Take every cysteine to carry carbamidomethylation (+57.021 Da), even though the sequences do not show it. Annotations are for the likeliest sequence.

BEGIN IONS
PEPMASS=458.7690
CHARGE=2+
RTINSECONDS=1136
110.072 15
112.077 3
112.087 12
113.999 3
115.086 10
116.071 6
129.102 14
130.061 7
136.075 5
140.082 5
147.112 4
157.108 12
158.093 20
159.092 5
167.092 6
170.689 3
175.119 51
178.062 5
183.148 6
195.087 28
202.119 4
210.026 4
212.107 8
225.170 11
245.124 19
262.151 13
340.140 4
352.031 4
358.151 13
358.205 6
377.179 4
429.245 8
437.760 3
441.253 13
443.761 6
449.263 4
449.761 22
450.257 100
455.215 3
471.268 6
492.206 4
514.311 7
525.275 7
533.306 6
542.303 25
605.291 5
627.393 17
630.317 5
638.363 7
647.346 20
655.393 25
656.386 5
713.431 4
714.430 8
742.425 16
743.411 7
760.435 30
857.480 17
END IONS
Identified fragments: 112.087 immonium R-NH3, 157.108 y1-H2O, 158.093 y1-NH3, 175.119 y1, 245.124 y2-NH3, 262.151 y2, 358.205 y3-NH3, 429.245 y4-NH3, 449.761 precursor-H2O^2+, 450.257 precursor-NH3^2+, 471.268 b4, 514.311 a5, 525.275 b5-NH3, 533.306 y5, 542.303 b5, 627.393 a6, 630.317 y6-NH3, 638.363 b6-NH3, 647.346 y6, 655.393 b6, 714.430 a7, 742.425 b7, 743.411 y7-NH3, 760.435 y7
Interpretation: RLNSAISR
Certainty: secure
Modifications: none
Precursor error: -1.7 ppm
Share of listed intensity explained: 65%
Bond coverage: 7 of 7
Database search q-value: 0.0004
Observed mass: 915.523 Da

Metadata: Proteolysis was carried out with trypsin.